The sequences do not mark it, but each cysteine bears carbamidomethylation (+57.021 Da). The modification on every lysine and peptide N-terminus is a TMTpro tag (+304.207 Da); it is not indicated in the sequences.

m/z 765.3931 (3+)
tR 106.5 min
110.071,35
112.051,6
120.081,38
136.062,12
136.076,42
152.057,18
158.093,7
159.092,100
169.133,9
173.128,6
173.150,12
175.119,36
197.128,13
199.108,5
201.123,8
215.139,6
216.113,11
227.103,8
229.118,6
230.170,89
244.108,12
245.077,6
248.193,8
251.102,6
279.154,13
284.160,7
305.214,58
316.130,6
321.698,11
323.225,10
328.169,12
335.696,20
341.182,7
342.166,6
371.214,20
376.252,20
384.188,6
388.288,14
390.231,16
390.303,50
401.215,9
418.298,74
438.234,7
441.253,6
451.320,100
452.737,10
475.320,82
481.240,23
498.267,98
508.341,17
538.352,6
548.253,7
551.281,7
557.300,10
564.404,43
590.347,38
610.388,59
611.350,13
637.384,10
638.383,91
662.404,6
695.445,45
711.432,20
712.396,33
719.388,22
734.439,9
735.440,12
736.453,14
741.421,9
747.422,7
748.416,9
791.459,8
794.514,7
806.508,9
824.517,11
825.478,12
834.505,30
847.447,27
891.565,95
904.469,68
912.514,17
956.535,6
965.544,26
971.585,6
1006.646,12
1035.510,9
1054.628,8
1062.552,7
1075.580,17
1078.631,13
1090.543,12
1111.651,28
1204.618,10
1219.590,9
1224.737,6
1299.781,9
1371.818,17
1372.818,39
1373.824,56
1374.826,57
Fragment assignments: y1 +R (175.119), y3 +PE (401.215), y4 +P (498.267), y5 +I (611.350), y6 +T (712.396), y7 +I (825.478), y8 +S (912.514), y9 +Y (1075.580), y10 +E (1204.618), b1 +A (376.252), b2 +V (475.320), b3 +D (590.347), b4 +E (719.388), b5 +Q (847.447), b6 +G (904.469), b7 +W (1090.543), b8 +E (1219.590), y1-NH3 (158.093), y3-NH3 (384.188), y4-NH3 (481.240), a7 (1062.552), imm(Y) (136.076), imm(W) (159.092), whole tag (305.214)
Peptide call: AVDEQGWEYSITIPPER [99%]
PTMs: only the fixed ones | Chemical formula: C97[13C]7H157N23[15N]2O33 | Calculated mass: 2293.1551 Da | Cleavages seen: 15 of 16 | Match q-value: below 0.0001 | From protein: Dysferlin (DYSF, O75923) | Position in protein: 1006-1022 | Stretches of unproven order: P15-E16
Likely also present: IGYPVMIK [z=2] - y1 (451.320), y2 (564.404), b3 (638.383), y3 (695.445), b4 (735.440), y4 (794.514), b5 (834.505), y5 (891.565), b6 (965.544), y6 (1054.628), b7 (1078.631), y7 (1111.651)

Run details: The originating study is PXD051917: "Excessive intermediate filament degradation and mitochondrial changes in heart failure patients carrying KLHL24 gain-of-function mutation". The sample under study is from Homo sapiens. Protein cleavage by trypsin. Instrument: Orbitrap Exploris 480 (fragmentation by HCD).